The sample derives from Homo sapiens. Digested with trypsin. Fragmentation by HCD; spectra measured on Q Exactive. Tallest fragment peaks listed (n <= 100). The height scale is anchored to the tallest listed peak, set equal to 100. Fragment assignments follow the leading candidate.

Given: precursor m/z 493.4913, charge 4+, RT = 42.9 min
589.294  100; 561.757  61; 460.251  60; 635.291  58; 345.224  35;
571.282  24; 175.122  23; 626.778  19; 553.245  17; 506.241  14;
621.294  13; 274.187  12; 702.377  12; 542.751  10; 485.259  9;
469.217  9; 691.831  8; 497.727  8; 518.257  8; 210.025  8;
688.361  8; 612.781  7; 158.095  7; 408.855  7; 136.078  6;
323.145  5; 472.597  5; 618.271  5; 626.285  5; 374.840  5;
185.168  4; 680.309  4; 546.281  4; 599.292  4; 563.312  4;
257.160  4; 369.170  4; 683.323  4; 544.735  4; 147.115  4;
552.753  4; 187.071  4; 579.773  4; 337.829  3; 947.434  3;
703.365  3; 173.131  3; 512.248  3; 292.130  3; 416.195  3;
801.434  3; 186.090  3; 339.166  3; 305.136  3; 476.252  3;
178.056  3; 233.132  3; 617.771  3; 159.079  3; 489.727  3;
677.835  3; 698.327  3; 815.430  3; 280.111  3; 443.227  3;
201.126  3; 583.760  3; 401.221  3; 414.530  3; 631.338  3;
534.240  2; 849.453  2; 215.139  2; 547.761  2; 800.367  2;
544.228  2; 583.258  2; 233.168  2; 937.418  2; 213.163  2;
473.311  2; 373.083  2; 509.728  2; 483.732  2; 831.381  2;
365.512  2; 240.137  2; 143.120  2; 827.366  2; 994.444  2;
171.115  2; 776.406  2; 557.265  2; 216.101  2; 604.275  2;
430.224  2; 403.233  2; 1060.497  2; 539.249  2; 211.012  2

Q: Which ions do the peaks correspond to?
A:
| m/z | ion |
|---|---|
| 274.187 | y2 |
| 345.224 | y3 |
| 460.251 | y4 |
| 589.294 | y5 |
| 702.377 | y6 |
| 849.453 | y7 |
| 323.145 | b3 |
| 831.381 | b7 |
| 416.195 | b7++ |
| 994.444 | b8 |
| 497.727 | b8++ |
| 561.757 | b9++ |
| 374.840 | b9+++ |
| 635.291 | b10++ |
| 691.831 | b11++ |
| 257.160 | y2-NH3 |
| 443.227 | y4-NH3 |
| 571.282 | y5-H2O |
| 305.136 | b3-H2O |
| 552.753 | b9-H2O++ |
| 553.245 | b9-NH3++ |
| 626.285 | b10-H2O++ |
| 626.778 | b10-NH3++ |
| 683.323 | b11-NH3++ |
| 187.071 | DA internal |
| 292.130 | QY internal |
| 518.257 | QFLE internal |
| 136.078 | Y immonium |

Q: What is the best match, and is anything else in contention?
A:
#1 NAHKDHQYQFLEDAVR (0.99)